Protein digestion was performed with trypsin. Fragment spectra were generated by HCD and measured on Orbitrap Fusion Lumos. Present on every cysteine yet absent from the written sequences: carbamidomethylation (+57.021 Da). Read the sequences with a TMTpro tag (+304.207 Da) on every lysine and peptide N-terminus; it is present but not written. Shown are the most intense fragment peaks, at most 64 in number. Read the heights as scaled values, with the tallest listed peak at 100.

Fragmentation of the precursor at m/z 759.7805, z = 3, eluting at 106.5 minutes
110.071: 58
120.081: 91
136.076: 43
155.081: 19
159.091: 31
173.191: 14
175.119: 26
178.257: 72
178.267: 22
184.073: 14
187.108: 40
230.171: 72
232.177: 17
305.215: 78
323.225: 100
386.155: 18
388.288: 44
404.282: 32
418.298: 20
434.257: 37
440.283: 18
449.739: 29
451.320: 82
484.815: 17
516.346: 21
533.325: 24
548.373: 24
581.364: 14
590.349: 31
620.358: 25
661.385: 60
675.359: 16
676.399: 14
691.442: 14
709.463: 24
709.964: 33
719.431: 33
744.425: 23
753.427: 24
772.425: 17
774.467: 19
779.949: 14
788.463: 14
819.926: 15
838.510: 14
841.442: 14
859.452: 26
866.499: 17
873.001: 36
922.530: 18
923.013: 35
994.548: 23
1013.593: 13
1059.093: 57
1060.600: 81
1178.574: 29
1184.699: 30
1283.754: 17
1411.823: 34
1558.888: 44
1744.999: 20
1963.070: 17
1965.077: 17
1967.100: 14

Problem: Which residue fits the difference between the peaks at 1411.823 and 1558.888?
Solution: The gap comes to 147.065. The residue that fits is phenylalanine (F), residue mass 147.068.

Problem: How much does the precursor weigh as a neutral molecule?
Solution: 2276.320 Da, from (m/z − 1.00728) × 3.

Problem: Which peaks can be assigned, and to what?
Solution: imm. F 120.08; intact tag 305.22; b1 434.26; y1 451.32; y5(2+) 484.82; b2 533.33; b3 620.36; y3-NH3 691.44; b4 719.43; y11(2+) 779.95; y4-NH3 838.51; b5 866.50; y13(2+) 873.00; y14(2+) 922.53; b7 994.55; y7 1184.70; y8 1283.75; y10 1411.82; y11 1558.89; y13 1745.00

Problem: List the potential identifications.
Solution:
#1 EVSVFGAVSELFTRK (high)

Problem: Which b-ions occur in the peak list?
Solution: b1, b2, b3, b4, b5 and b7.